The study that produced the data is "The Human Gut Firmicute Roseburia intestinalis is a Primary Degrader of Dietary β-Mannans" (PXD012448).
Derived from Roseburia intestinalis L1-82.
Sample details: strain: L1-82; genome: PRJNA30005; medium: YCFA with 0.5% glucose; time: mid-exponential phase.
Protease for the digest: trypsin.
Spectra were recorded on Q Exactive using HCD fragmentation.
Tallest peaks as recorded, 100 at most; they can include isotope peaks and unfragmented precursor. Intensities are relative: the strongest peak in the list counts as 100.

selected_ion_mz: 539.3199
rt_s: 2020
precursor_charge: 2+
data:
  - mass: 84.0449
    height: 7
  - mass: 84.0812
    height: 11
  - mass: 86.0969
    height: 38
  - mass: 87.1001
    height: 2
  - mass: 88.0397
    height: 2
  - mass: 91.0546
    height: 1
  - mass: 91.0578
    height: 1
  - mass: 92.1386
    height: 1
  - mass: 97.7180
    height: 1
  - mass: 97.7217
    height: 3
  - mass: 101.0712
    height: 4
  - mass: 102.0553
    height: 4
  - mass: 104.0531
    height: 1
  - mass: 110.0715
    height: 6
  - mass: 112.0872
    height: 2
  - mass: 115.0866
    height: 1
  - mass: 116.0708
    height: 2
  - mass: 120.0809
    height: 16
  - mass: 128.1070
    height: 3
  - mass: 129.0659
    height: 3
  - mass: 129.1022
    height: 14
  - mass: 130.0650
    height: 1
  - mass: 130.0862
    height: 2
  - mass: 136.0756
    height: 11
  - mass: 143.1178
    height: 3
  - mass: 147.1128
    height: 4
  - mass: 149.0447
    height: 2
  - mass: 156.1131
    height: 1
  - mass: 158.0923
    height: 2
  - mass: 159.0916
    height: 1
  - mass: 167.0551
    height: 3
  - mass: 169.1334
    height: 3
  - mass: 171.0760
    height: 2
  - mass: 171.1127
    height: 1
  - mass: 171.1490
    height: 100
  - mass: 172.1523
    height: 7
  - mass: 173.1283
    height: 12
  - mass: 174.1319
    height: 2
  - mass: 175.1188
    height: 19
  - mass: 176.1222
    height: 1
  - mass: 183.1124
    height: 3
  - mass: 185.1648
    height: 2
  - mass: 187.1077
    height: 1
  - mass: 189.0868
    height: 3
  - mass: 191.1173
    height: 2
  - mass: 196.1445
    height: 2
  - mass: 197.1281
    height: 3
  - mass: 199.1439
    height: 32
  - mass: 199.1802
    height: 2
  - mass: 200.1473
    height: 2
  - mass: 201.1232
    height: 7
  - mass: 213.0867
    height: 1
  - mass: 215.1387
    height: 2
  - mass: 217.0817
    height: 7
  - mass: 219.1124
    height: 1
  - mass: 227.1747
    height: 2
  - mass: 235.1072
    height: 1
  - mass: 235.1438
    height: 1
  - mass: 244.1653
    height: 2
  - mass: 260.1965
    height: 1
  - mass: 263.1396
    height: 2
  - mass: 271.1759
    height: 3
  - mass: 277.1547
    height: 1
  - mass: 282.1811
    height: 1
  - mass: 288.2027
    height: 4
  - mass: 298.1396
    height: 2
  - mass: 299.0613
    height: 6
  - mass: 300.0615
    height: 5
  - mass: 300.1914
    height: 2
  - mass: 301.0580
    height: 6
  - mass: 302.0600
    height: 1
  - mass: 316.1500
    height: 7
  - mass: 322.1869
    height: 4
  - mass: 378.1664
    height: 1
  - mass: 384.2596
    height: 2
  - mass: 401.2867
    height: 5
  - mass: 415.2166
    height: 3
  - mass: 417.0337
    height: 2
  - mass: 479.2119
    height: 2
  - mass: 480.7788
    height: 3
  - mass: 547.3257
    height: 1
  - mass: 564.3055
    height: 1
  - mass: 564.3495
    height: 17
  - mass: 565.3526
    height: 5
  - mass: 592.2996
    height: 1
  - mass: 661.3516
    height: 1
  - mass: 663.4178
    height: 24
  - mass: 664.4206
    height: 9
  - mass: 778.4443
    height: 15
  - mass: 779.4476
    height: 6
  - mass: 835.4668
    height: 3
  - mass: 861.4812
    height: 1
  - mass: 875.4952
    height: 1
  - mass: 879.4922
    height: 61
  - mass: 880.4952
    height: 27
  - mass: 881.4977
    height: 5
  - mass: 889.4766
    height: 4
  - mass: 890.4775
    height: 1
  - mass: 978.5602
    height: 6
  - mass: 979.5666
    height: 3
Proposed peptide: VVTDVYLLR (very high, 99%)
Monoisotopic mass: 1076.6230 Da
Cleavages seen: 8 of 8
Protein: CysO-cysteine peptidase (mec, C7G5L7)
Order taken from the database: none
What each peak is: 175.1188 -> y1, 288.2027 -> y2, 401.2867 -> y3, 564.3495 -> y4, 663.4178 -> y5, 778.4443 -> y6, 879.4922 -> y7, 978.5602 -> y8, 199.1439 -> b2, 300.1914 -> b3, 415.2166 -> b4, 158.0923 -> y1-NH3, 271.1759 -> y2-NH3, 384.2596 -> y3-NH3, 547.3257 -> y4-NH3, 861.4812 -> y7-H2O, 480.7788 -> y8-H2O²⁺, 282.1811 -> b3-H2O, 171.1490 -> a2, 173.1283 -> int VT-CO, 183.1124 -> int VT-H2O, 189.0868 -> int TD-CO, 199.1802 -> int LL-CO, 201.1232 -> int VT, 217.0817 -> int TD, 227.1747 -> int LL, 235.1438 -> int VY-CO, 263.1396 -> int VY, 277.1547 -> int YL, 298.1396 -> int VTD-H2O, 316.1500 -> int VTD, 378.1664 -> int DVY, 479.2119 -> int TDVY, 86.0969 -> Imm-L/I, 88.0397 -> Imm-D, 112.0872 -> Imm-R-NH3, 136.0756 -> Imm-Y, 87.1001 -> Imm-L/I iso1, 172.1523 -> a2 iso1, 174.1319 -> int VT-CO iso1, 176.1222 -> y1 iso1, 200.1473 -> b2 iso1, 565.3526 -> y4 iso1, 664.4206 -> y5 iso1, 779.4476 -> y6 iso1, 880.4952 -> y7 iso1, 881.4977 -> y7 iso2, 979.5666 -> y8 iso1